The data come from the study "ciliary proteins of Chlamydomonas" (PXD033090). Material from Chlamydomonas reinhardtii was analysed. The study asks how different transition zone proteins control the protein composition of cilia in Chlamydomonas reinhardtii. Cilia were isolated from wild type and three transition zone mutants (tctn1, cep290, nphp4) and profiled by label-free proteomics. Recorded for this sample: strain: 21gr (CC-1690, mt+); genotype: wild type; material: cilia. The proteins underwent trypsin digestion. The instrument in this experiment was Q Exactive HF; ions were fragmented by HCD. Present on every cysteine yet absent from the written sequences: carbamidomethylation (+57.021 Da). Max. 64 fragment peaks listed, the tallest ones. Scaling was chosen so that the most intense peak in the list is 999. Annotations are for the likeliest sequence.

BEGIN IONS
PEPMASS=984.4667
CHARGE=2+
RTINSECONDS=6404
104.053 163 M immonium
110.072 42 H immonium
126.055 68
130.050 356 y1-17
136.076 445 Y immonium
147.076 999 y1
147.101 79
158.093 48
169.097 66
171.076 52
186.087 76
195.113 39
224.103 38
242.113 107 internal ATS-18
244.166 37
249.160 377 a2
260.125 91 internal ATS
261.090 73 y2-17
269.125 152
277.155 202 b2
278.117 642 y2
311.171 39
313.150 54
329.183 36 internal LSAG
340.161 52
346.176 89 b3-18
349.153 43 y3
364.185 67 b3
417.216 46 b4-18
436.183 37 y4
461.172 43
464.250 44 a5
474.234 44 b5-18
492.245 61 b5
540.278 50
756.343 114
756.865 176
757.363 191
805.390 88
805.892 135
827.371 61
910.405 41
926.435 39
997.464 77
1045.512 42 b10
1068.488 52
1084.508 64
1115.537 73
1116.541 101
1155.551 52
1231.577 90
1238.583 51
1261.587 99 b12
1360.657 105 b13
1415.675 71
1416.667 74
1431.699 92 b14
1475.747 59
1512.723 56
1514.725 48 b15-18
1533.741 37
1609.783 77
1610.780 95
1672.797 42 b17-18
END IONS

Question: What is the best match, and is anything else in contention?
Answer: YLSAGIATMHSEVATSAMQ (99%)